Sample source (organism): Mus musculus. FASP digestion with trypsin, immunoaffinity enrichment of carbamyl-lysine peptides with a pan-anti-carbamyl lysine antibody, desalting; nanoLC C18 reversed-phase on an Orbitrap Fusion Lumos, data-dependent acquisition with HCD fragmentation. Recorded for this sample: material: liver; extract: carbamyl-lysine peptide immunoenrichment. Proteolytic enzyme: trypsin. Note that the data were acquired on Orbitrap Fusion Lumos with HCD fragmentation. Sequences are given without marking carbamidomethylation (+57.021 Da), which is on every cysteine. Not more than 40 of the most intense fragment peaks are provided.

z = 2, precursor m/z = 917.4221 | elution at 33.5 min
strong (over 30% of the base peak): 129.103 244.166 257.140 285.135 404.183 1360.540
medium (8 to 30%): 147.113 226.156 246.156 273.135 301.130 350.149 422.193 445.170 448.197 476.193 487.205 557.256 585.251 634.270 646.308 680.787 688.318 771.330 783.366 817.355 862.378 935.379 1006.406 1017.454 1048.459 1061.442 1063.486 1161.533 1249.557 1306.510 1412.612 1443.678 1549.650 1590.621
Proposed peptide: HFHYWFVESQNDPK - 99%
Mods: none
Error: +1.4 ppm
Matched intensity: 66%
Backbone bonds with an ion: 8 of 13
Organism: Mus musculus
Stretches of unproven order: H1-F2, F6-V7, S9-D12
Ions assigned: 129.10 = y1-H2O; 147.11 = y1; 244.17 = y2; 257.14 = a2; 273.14 = internal-HY-CO; 285.14 = b2; 301.13 = internal-HY; 350.15 = internal-YW; 404.18 = b3-H2O; 422.19 = b3; 448.20 = internal-FHY; 487.21 = internal-HYW; 557.26 = a4; 585.25 = b4; 634.27 = internal-FHYW; 688.32 = y6; 771.33 = b5; 817.36 = y7; 1017.45 = b7; 1063.49 = y9; 1249.56 = y10; 1412.61 = y11